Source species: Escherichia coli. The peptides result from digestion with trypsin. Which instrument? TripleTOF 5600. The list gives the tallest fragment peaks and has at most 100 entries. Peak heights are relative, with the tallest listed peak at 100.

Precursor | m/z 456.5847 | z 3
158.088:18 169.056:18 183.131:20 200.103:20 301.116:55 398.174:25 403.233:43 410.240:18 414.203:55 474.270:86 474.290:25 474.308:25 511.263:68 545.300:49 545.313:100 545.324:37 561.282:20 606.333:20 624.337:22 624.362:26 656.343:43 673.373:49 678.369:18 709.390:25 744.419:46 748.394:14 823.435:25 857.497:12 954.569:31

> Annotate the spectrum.
  403.233 y3
  474.270 y4
  545.300 y5
  673.373 y6
  744.419 y7
  857.497 y8
  301.116 b3
  414.203 b4
  511.263 b5
  624.337 b6
  823.435 b8
  656.343 y6-NH3
  606.333 b6-H2O
  200.103 internal AQ
  410.240 internal PLAQ

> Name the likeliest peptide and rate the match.
NADLPLAQAAIDR - almost certain

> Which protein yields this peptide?
Outer membrane protein assembly factor BamD (bamD, P0AC04), residues 82 to 94.